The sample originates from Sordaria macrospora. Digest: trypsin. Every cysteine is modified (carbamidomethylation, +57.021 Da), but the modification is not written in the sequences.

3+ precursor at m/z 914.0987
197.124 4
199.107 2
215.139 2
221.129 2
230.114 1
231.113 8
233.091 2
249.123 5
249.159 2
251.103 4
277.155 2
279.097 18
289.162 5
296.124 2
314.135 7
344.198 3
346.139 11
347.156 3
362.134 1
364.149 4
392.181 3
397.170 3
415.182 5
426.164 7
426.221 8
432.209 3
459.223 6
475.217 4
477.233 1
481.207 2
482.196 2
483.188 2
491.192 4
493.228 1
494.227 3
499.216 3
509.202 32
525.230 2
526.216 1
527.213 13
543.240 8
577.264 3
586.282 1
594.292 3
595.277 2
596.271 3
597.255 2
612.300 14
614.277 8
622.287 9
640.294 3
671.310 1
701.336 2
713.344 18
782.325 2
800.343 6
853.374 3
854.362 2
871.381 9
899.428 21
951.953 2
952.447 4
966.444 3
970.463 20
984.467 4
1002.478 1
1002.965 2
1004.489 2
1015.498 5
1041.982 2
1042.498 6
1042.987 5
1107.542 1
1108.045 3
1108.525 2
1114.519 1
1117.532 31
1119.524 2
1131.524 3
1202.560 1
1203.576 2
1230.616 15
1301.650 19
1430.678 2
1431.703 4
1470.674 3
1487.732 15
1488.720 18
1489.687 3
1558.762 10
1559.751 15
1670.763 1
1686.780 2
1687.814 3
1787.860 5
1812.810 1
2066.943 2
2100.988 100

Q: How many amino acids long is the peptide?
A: It has 23 residues.

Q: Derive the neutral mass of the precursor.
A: 2739.274 Da, where the mass equals 3 times (m/z − 1.00728).

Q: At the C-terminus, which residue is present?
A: R = arginine.

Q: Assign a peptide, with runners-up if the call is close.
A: YDFTIPTDTQAGEAIFAWTWHNR (confident)

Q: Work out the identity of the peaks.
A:
- 2100.988: y18+
- 509.202: b4-H2O+
- 1117.532: y8+
- 899.428: y6+
- 970.463: y7+
- 1301.650: y10+
- 713.344: y5+
- 279.097: b2+
- 1230.616: y9+
- 1487.732: y12+
- 612.300: y4+
- 527.213: b4+
- 346.139: internal DFT-H2O
- 1558.762: y13+
- 622.287: b5-H2O+
- 426.221: y3+
- 231.113: internal FT-H2O
- 543.240: internal PTDTQ
- 614.277: internal PTDTQA
- 426.164: b3+
- 314.135: internal PTD
- 289.162: y2+
- 1787.860: y15+
- 415.182: internal PTDT
- 249.123: internal FT
- 364.149: internal DFT
- 952.447: y7-H2O+
- 251.103: a2+
- 640.294: b5+
- 499.216: a4+
- 594.292: y4-H2O+
- 595.277: y4-NH3+
- 221.129: internal FT-CO
- 215.139: internal TI
- 296.124: internal PTD-H2O
- 199.107: internal PT
- 1041.982: y18-H2O++
- 951.953: y16++
- 230.114: internal TQ
- 477.233: internal DFTI
- 1107.542: y19++
- 1002.478: y17++

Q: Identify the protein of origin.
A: Spore coat protein SP96 (SMACR_04148, A0A8S8ZQ70), residues 130 to 152.

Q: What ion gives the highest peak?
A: m/z 2100.988 is labelled y18+, which refers to the last 18 residues (PTDTQAGEAIFAWTWHNR), charge 1+.